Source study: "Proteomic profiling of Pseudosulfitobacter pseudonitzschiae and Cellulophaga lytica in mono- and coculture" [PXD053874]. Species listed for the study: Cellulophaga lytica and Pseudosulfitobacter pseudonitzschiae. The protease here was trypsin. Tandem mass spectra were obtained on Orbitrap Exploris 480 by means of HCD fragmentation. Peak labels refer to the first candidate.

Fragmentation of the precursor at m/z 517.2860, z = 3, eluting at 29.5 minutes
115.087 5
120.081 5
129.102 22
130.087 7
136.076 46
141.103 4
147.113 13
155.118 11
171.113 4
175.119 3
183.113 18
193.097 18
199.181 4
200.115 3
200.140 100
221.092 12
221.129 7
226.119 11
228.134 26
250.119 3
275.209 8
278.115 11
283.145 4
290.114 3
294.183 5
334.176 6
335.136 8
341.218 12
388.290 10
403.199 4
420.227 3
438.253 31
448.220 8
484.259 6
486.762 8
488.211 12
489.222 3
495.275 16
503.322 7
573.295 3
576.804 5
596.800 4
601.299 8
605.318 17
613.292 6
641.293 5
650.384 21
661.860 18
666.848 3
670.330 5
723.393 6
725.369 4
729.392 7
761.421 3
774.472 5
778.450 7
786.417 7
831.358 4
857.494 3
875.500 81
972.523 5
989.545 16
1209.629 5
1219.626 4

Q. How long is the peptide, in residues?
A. 13 amino acid residues.

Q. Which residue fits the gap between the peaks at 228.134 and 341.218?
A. The residue matching the gap of 113.084 is leucine or isoleucine (L/I), residue mass 113.084.

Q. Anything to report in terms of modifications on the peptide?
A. Nope.

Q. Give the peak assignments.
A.
y1	147.113
y2	275.209
y3	388.290
y4	503.322
y5	650.384
y6	778.450
y7	875.500
y7^2+	438.253
y8	989.545
y8^2+	495.275
y9^2+	576.804
y10	1209.629
y10^2+	605.318
y11^2+	661.860
b2	228.134
b3	341.218
y1-18	129.102
y1-17	130.087
y6-17	761.421
y7-18	857.494
y8-17	972.523
y8-17^2+	486.762
y10-17^2+	596.800
a2	200.140
int LG	171.113
int GY-28	193.097
int GY	221.092
int PQ	226.119
int YN-28	250.119
int YN	278.115
int LGY	334.176
int GYN	335.136
int LGYN	448.220
int PQFD	488.211
int PQFDI	601.299
int PQFDIK	729.392
immonium F	120.081
immonium Y	136.076

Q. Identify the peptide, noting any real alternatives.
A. NLLGYNPQFDIKK [0.99]

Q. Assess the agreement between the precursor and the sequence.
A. By calculation the m/z is 517.2840, which means an error of +4.0 ppm.

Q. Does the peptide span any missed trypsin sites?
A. 1, located after K12.